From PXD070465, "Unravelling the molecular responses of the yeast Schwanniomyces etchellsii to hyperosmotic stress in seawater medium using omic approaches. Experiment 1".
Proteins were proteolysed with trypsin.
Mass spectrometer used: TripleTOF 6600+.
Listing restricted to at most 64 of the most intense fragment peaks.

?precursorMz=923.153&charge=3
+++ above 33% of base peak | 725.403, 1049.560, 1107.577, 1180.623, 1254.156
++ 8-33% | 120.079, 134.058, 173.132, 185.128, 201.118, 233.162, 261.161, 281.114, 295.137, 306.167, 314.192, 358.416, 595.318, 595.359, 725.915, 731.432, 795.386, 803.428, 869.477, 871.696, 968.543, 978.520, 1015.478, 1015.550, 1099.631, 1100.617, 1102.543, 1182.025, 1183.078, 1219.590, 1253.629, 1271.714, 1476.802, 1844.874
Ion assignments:
869.48  y9+
725.40  y14++
1049.56  y20++
1180.62  y22++ +FD
1254.16  y23++ +F
261.16  b2+ +IF
1219.59  b10+
233.16  a2+
120.08  immonium F
Proposed peptides:
- IFFFDYDGTLVPIVRDPAAAIPSSR | very likely, 90%
Modifications: none
Molecular formula: C130H195N31O36
Calculated monoisotopic mass: 2766.4381 Da
Explained intensity: 38%
Residues the ladder does not order: I1-F2, F4-D5, Y6-L10, P12-D16, P17-R25